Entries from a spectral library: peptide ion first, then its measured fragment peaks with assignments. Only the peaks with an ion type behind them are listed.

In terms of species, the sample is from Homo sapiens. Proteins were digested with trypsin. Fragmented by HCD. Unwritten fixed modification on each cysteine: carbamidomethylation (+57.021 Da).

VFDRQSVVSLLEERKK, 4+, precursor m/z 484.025
120.081, 1000 "immonium F"
129.102, 374 "y1-H2O+"
130.086, 176 "y1-NH3+"
147.112, 175 "y1+"
159.112, 95 "internal SV-CO"
173.128, 373 "internal SL-CO"
187.108, 96 "internal SV"
201.122, 146 "internal SL"
215.138, 62 "internal LE-CO"
219.148, 615 "a2+"
243.133, 73 "internal LE"
247.143, 95 "b2+"
275.206, 52 "y2+"
358.178, 75 "b6-H2O++"
392.737, 64 "y6-H2O++"
401.741, 260 "y6++"
414.244, 80 "internal ERK"
419.203, 57 "internal FDR"
431.309, 181 "y3+"
458.284, 155 "y7++"
487.224, 90 "internal DRQS"
492.794, 60 "y8-H2O++"
501.799, 361 "y8++"
524.645, 82 "y13+++"
524.978, 90 "y13+++ 13C"
525.315, 97 "y13+++ 13C2"
542.334, 144 "y4-H2O+"
551.332, 288 "y9++"
560.351, 438 "y4+"
562.987, 175 "y14+++"
563.318, 221 "y14+++ 13C"
612.009, 354 "y15+++"
671.383, 172 "y5-H2O+"
689.391, 757 "y5+"
705.365, 141 "a6+"
715.347, 154 "b6-H2O+"
733.359, 450 "b6+"
784.465, 86 "y6-H2O+"
785.454, 88 "y6-NH3+"
802.479, 612 "y6+"
832.427, 257 "b7+"
885.482, 117 "b15-NH3++"
985.568, 58 "y8-NH3+"
1002.592, 279 "y8+"
Confidence: secure

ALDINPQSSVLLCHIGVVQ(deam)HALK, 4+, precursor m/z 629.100
185.128, 370 "b2+"
300.156, 639 "b3+"
343.162, 200 "internal DIN"
451.267, 479 "y4-NH3+"
468.294, 175 "y4+"
527.281, 177 "b5+"
551.821, 139 "y10++"
597.341, 190 "y5+"
631.839, 223 "y11++"
663.030, 517 "y18+++"
688.380, 341 "y12++"
744.918, 593 "y13++"
752.392, 195 "b7+"
794.460, 294 "y14++"
837.970, 255 "y15++"
852.503, 621 "y8+"
881.487, 1000 "y16++"
936.998, 153 "y17-NH3++"
945.511, 128 "y17++"
965.587, 227 "y9+"
985.536, 161 "y18-NH3++"
994.041, 434 "y18++"
1051.064, 119 "y19++"
1102.624, 205 "y10+"
1262.657, 179 "y11+"
Confidence: secure

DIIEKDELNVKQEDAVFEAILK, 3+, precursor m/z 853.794
120.081, 216 "immonium F"
129.103, 1000 "y1-H2O+"
147.113, 235 "y1+"
201.124, 970 "a2+"
229.119, 722 "b2+"
260.198, 261 "y2+"
342.205, 246 "b3+"
444.316, 131 "y4+"
720.428, 208 "y6+"
777.755, 188 "y20+++"
778.091, 464 "y20+++ 13C"
835.416, 178 "b14++"
890.541, 179 "y8+"
981.021, 209 "y17++"
1045.053, 391 "y18++"
1070.552, 198 "b9+"
1109.582, 176 "y19++"
1134.620, 174 "y10+"
1262.667, 472 "y11+"
Confidence: secure

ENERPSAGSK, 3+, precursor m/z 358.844
101.107, 52 "immonium K"
102.055, 669 "a1+"
112.087, 429 "immonium R-NH3"
129.102, 1000 "y1-H2O+"
129.112, 52 "immonium R"
130.086, 548 "y1-NH3+"
147.112, 802 "y1+"
216.134, 46 "y2-H2O+"
226.082, 358 "b2-H2O+"
234.145, 296 "y2+"
273.154, 57 "y3-H2O+"
273.647, 292 "y6++"
291.165, 684 "y3+"
342.691, 88 "y7-H2O++"
351.701, 569 "y7++"
362.202, 460 "y4+"
407.213, 317 "y8-H2O++"
416.218, 633 "y8++"
431.228, 116 "y5-H2O+"
449.234, 511 "y5+"
464.728, 46 "y9-NH3++"
473.238, 312 "y9++"
511.225, 432 "b4-H2O+"
546.287, 529 "y6+"
Confidence: secure

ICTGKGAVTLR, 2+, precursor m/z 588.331
133.042, 75 "immonium C(cam)"
158.092, 23 "y1-NH3+"
175.119, 248 "y1+"
186.123, 144 "internal GK"
228.133, 26 "internal GAV"
234.090, 99 "internal CT-CO"
244.073, 25 "internal CT-H2O"
246.127, 149 "a2+"
257.160, 17 "internal KGA"
262.086, 107 "internal CT"
269.160, 35 "internal TGK-H2O"
271.176, 47 "y2-NH3+"
274.122, 368 "b2+"
287.171, 86 "internal TGK"
288.202, 47 "y2+"
301.095, 57 "internal CTG-H2O"
319.106, 65 "internal CTG"
344.191, 30 "internal TGKG"
372.224, 30 "y3-NH3+"
372.739, 48 "y7++"
375.169, 50 "b3+"
389.250, 115 "y3+"
401.250, 104 "y8++"
442.767, 63 "y9-H2O++"
447.202, 31 "internal CTGK"
451.774, 178 "y9++"
488.319, 104 "y4+"
522.785, 97 "y10-H2O++"
523.277, 96 "y10-NH3++"
531.789, 686 "y10++"
559.355, 144 "y5+"
579.326, 33 "precursor-H2O++"
579.829, 38 "precursor-H2O++ 13C"
616.377, 1000 "y6+"
617.308, 34 "b6+"
744.472, 238 "y7+"
784.468, 46 "y8-NH3+"
801.492, 729 "y8+"
884.528, 50 "y9-H2O+"
885.518, 61 "y9-NH3+"
902.540, 953 "y9+"
983.535, 17 "b10-H2O+"
1062.571, 200 "y10+"
Confidence: secure